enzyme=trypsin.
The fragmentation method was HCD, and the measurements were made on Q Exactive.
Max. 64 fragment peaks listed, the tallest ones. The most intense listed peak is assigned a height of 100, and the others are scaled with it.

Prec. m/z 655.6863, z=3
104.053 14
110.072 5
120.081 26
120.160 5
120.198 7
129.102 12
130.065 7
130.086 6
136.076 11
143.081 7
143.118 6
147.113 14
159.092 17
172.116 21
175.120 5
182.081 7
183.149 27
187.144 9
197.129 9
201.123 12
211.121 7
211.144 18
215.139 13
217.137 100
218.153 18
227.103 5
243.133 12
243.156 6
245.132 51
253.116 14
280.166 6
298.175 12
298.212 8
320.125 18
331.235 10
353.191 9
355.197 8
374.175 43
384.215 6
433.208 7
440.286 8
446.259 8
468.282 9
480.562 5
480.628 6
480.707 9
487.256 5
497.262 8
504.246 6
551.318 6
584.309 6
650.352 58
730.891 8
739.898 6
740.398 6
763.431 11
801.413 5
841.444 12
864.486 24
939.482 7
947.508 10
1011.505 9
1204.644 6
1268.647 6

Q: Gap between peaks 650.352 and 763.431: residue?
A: The separation is 113.079, consistent with leucine or isoleucine (L/I) at residue mass 113.084.

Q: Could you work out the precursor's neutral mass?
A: Computed: 1964.037 Da. Method: (m/z − 1.00728) × 3.

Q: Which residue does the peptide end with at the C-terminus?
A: K (lysine).

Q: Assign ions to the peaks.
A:
| m/z | ion |
|---|---|
| 147.113 | y1 |
| 218.153 | y2 |
| 331.235 | y3 |
| 446.259 | y4 |
| 650.352 | y6 |
| 763.431 | y7 |
| 864.486 | y8 |
| 1011.505 | y9 |
| 1268.647 | y12 |
| 739.898 | y14^2+ |
| 245.132 | b2 |
| 374.175 | b3 |
| 487.256 | b4 |
| 584.309 | b5 |
| 841.444 | b8 |
| 129.102 | y1-H2O |
| 130.086 | y1-NH3 |
| 201.123 | y2-NH3 |
| 497.262 | y9-H2O^2+ |
| 730.891 | y14-H2O^2+ |
| 217.137 | a2 |
| 183.149 | LP-CO internal |
| 187.144 | TI-CO internal |
| 197.129 | TI-H2O internal |
| 211.144 | LP internal |
| 215.139 | TI internal |
| 243.133 | IE internal |
| 280.166 | PLS-H2O internal |
| 298.175 | PLS internal |
| 320.125 | GFD internal |
| 355.197 | PLSG internal |
| 433.208 | IGFD internal |
| 468.282 | PLSGL internal |
| 104.053 | imm. M |
| 120.081 | imm. F |
| 740.398 | y14^2+ isotope |

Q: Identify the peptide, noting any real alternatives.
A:
* MIELPLSGLM[+15.9949]TIGFDIAK (99%)

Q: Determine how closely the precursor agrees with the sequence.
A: Using the theoretical m/z of 655.6860, one obtains an error of +0.4 ppm.